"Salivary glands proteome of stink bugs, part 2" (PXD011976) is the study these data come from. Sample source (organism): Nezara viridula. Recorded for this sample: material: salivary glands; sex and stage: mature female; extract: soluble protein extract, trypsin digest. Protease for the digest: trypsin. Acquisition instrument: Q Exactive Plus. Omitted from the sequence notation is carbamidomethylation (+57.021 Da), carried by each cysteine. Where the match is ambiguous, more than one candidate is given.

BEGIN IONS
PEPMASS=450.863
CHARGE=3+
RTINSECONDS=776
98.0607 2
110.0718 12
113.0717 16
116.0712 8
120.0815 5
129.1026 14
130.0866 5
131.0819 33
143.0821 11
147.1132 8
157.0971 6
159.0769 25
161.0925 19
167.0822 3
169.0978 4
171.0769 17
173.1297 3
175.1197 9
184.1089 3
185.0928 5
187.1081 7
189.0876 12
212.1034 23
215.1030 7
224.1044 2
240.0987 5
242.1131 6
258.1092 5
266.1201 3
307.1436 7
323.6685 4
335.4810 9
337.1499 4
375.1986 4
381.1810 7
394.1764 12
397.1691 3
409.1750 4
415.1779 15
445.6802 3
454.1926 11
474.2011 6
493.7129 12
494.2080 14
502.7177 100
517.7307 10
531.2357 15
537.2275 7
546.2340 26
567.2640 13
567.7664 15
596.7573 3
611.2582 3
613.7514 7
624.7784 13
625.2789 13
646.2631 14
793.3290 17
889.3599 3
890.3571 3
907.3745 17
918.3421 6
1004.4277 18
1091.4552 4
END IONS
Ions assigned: 147.1132 y1+, 307.1436 y2+, 394.1764 y3+, 531.2357 y4+, 266.1201 y4++, 646.2631 y5+, 793.3290 y6+, 397.1691 y6++, 907.3745 y7+, 454.1926 y7++, 1004.4277 y8+, 502.7177 y8++, 1091.4552 y9+, 546.2340 y9++, 596.7573 y10++, 159.0769 b2+, 129.1026 y1-H2O+, 130.0866 y1-NH3+, 889.3599 y7-H2O+, 445.6802 y7-NH3++, 493.7129 y8-H2O++, 494.2080 y8-NH3++, 537.2275 y9-H2O++, 242.1131 b3-H2O+, 131.0819 a2+, 157.0971 internal SP-CO, 161.0925 internal ST-CO, 167.0822 internal SP-H2O, 171.0769 internal ST-H2O, 184.1089 internal PN-CO, 185.0928 internal SP, 189.0876 internal ST, 212.1034 internal PN, 474.2011 internal PNFD, 611.2582 internal PNFDH, 110.0718 imm. H, 120.0815 imm. F, 890.3571 y7-H2O+ M+1
Assignment: ASTSPNFDHSCK
P(correct): 0.99
Modified residues: only the fixed ones; Share of listed intensity explained: 71%; Cleavages seen: 10 of 11; Protein match: Sulfide:quinone oxidoreductase, mitochondrial (NEZAVI_LOCUS10604, A0A9P0HGR7); Location: 19-30; Species: Nezara viridula; Peptide ends: one end was not made by the enzyme; Order taken from the database: A1-S2